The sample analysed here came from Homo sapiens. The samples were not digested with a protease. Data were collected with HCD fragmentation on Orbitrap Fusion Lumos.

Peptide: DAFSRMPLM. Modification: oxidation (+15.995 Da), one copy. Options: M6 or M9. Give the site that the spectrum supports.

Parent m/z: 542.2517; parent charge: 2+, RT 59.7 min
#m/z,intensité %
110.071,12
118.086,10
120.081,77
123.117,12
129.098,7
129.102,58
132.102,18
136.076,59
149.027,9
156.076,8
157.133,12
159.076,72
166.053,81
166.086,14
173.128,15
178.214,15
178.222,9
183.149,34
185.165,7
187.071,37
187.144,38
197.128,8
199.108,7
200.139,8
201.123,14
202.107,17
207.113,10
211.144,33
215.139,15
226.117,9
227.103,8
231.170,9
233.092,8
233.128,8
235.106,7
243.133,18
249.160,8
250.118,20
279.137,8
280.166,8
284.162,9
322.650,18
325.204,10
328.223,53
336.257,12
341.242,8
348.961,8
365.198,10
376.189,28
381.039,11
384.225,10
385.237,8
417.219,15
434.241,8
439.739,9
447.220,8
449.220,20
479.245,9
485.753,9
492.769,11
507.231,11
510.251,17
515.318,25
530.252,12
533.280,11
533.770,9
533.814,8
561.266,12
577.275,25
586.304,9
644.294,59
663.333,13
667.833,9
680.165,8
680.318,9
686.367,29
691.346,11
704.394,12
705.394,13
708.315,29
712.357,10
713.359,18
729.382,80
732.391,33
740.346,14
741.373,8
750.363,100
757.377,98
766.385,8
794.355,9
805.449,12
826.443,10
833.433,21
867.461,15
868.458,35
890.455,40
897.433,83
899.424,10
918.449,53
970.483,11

M9 fits y1 at 166.053, b6 at 708.315 and b8 at 918.449; the alternative, M6, fails to. The modified residue is M9: DAFSRMPLM(+15.99).

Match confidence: 0.99
Annotation: 750.36 (y6) | 897.43 (y7) | 166.05 (y1) | 120.08 (immonium F) | 159.08 (a2) | 918.45 (b8) | 890.46 (a8) | 187.07 (b2) | 686.37 (y6-CH4SO) | 708.32 (b6) | 376.19 (y3) | 577.28 (b5) | 833.43 (y7-CH4SO) | 449.22 (y7 2+) | 510.25 (prec-CH4SO 2+) | 417.22 (y7-CH4SO 2+) | 215.14 (y2-CH4SO) | 663.33 (y5) | 507.23 (y4) | 680.32 (a6) | 279.14 (y2)